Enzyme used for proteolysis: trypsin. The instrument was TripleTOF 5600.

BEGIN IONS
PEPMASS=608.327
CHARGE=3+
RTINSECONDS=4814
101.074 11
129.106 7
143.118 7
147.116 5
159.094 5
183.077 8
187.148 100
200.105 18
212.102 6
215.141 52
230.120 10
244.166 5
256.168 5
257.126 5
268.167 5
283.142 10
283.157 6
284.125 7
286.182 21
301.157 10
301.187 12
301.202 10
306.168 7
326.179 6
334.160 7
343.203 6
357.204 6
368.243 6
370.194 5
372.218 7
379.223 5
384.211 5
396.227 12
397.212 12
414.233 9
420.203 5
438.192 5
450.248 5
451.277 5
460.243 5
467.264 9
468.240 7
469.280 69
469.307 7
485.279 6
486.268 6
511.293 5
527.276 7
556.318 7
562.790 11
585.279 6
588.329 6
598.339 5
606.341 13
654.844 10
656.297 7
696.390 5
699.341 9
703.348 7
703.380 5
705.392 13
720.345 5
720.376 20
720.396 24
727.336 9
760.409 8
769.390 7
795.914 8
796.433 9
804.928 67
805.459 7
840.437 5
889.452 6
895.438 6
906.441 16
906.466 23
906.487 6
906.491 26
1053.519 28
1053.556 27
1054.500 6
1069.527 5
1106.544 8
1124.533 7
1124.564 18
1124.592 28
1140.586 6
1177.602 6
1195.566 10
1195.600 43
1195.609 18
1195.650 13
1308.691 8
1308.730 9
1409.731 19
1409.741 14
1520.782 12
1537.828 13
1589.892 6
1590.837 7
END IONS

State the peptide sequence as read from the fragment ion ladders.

Converting the precursor at m/z 608.327 (3+) to neutral mass gives 1821.959 Da.

y ions: C-terminus first, starting mass water plus a proton (19.018):
y2 244.166: +225.148 = a gap (could be K + P, in either order)
y3 301.187: +57.021 = G
y4 372.218: +71.031 = A
y5 469.280: +97.062 = P
y6 606.341: +137.061 = H
y7 720.376: +114.035 = N
y8 906.466: +186.090 = W
y9 1053.519: +147.053 = F
y10 1124.564: +71.045 = A
y11 1195.600: +71.036 = A
y12 1308.691: +113.091 = L/I
y13 1409.731: +101.040 = T
Last y ion to MH+: 413.24 = residues not identified by this step

b ions read from the N-terminal end; the starting point is a proton (1.007):
b2 215.141: +214.134 = a gap (could be L/I + T, in either order)
b4 414.233: +199.092 = a gap (could be A + Q, in either order)

Sequence with mass gaps: <gap 214.134><gap 199.092>TLAAFWNHPAG<gap 225.148>. L stands for leucine or isoleucine, which have the same mass.

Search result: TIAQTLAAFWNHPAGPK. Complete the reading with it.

TI accounts for the 214.134 gap (calc. 214.132).
AQ accounts for the 199.092 gap (calc. 199.096).
PK accounts for the 225.148 gap (calc. 225.148).
Whole peptide: calculated 1821.953 Da, measured 1821.959.

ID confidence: 99%
What each peak is: {"159.094": "imm W", "187.148": "a2+", "215.141": "b2+", "244.166": "y2+", "256.168": "internal LAA", "268.167": "b3-H2O+", "301.187": "y3+", "372.218": "y4+", "396.227": "b4-H2O+", "397.212": "b4-NH3+", "414.233": "b4+", "420.203": "internal NHPA", "438.192": "internal WNH", "469.280": "y5+", "527.276": "y9++", "562.790": "y10++", "606.341": "y6+", "654.844": "y12++", "703.348": "y7-NH3+", "720.376": "y7+", "760.409": "y14-H2O++", "769.390": "y14++", "795.914": "y15-H2O++", "804.928": "y15++", "906.466": "y8+", "1053.519": "y9+", "1124.564": "y10+", "1195.600": "y11+", "1308.691": "y12+", "1409.731": "y13+", "1520.782": "y14-NH3+", "1590.837": "y15-H2O+"}